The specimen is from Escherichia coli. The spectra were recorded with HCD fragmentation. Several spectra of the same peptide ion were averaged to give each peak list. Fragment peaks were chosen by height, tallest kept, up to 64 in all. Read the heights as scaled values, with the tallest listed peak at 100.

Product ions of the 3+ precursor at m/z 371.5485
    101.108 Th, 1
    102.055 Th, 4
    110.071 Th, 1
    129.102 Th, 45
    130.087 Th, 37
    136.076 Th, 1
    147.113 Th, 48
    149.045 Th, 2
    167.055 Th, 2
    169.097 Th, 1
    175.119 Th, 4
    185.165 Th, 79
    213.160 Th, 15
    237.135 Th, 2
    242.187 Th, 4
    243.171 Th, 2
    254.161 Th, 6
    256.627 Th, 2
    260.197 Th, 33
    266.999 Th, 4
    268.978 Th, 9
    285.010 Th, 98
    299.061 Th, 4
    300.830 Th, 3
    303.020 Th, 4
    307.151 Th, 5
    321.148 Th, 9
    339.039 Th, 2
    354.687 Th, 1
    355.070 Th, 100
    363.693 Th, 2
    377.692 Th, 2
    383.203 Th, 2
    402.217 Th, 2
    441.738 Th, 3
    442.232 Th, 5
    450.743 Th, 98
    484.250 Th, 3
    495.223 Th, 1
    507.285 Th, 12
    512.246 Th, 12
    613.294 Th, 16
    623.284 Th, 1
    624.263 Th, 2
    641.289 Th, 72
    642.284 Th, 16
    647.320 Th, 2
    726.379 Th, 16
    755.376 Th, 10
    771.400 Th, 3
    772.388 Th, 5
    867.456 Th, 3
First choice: VLPREEELK
Reliability: very high, 99%
Modifications: none
Monoisotopic mass: 1111.6237 Da
Source protein: Chaperedoxin (cnoX, P77395)
Species: Escherichia coli
Stretches of unproven order: none
Fragment matches:
    101.108 Th, 1 imm. K
    102.055 Th, 4 imm. E
    110.071 Th, 1 unknown
    129.102 Th, 45 y1-H2O+
    130.087 Th, 37 y1-NH3+
    136.076 Th, 1 unknown
    147.113 Th, 48 y1+
    149.045 Th, 2 unknown
    167.055 Th, 2 unknown
    169.097 Th, 1 unknown
    175.119 Th, 4 unknown
    185.165 Th, 79 a2+
    213.160 Th, 15 b2+
    237.135 Th, 2 unknown
    242.187 Th, 4 y2-H2O+
    243.171 Th, 2 y2-NH3+
    254.161 Th, 6 int(PR)
    256.627 Th, 2 unknown
    260.197 Th, 33 y2+
    266.999 Th, 4 unknown
    268.978 Th, 9 unknown
    285.010 Th, 98 unknown
    299.061 Th, 4 unknown
    300.830 Th, 3 y7+++
    303.020 Th, 4 unknown
    307.151 Th, 5 unknown
    321.148 Th, 9 unknown
    339.039 Th, 2 unknown
    354.687 Th, 1 unknown
    355.070 Th, 100 unknown
    363.693 Th, 2 unknown
    377.692 Th, 2 unknown
    383.203 Th, 2 int(PRE)
    402.217 Th, 2 y6++
    441.738 Th, 3 y7-H2O++
    442.232 Th, 5 y7-NH3++
    450.743 Th, 98 y7++
    484.250 Th, 3 unknown
    495.223 Th, 1 unknown
    507.285 Th, 12 y8++
    512.246 Th, 12 int(PREE)
    613.294 Th, 16 unknown
    623.284 Th, 1 unknown
    624.263 Th, 2 unknown
    641.289 Th, 72 int(PREEE)
    642.284 Th, 16 int(PREEE) isotope
    647.320 Th, 2 y5+
    726.379 Th, 16 unknown
    755.376 Th, 10 unknown
    771.400 Th, 3 unknown
    772.388 Th, 5 unknown
    867.456 Th, 3 unknown